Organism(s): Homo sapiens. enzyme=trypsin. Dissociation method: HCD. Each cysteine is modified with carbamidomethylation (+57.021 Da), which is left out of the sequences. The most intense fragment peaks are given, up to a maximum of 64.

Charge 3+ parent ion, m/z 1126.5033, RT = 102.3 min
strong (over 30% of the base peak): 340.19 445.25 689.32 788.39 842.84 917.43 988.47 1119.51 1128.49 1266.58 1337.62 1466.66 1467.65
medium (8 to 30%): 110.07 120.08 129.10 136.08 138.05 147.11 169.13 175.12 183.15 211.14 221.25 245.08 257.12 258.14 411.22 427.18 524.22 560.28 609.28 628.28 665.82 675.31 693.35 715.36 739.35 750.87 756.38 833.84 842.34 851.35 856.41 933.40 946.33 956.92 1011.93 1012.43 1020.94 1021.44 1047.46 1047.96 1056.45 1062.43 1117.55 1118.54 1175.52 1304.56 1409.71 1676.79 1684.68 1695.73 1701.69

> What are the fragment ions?
175.12 = y_1 +R, 445.25 = y_4 +QAA, 560.28 = y_5 +D, 689.32 = y_6 +E, 788.39 = y_7 +V, 917.43 = y_8 +E, 988.47 = y_9 +A, 1119.51 = y_10 +M, 1266.58 = y_11 +F, 1337.62 = y_12 +A, 1466.66 = y_13 +E, 1676.79 = y_15 +PL, 257.12 = b_2 +QQ, 628.28 = b_5 +FHS, 756.38 = b_6 +K, 1701.69 = b_15, 851.35 = b_15 2+, 1020.94 = b_18 2+ +PLE, 1056.45 = b_19 2+ +A, 524.22 = b_4-NH3, 739.35 = b_6-NH3, 1684.68 = b_15-NH3, 842.34 = b_15-H2O 2+, 842.84 = b_15-NH3 2+, 1011.93 = b_18-H2O 2+, 1012.43 = b_18-NH3 2+, 1047.46 = b_19-H2O 2+, 1047.96 = b_19-NH3 2+, 183.15 = internal PL-CO, 211.14 = internal PL, 245.08 = internal ED, 340.19 = internal PLE, 411.22 = internal PLEA, 110.07 = imm. H, 120.08 = imm. F, 1021.44 = b_18 2+ isotope

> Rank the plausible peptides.
QQFHSKPVDSDSDDDPLEAFMAEVEDQAAR
How sure: 0.99

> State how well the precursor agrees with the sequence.
Calculated m/z 1126.5003 implies an error of +2.7 ppm.

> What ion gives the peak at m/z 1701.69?
m/z 1701.69 is b_15: the first 15 residues (QQFHSKPVDSDSDDD), charge 1+.

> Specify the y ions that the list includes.
y1, y4, y5, y6, y7, y8, y9, y10, y11, y12, y13 and y15.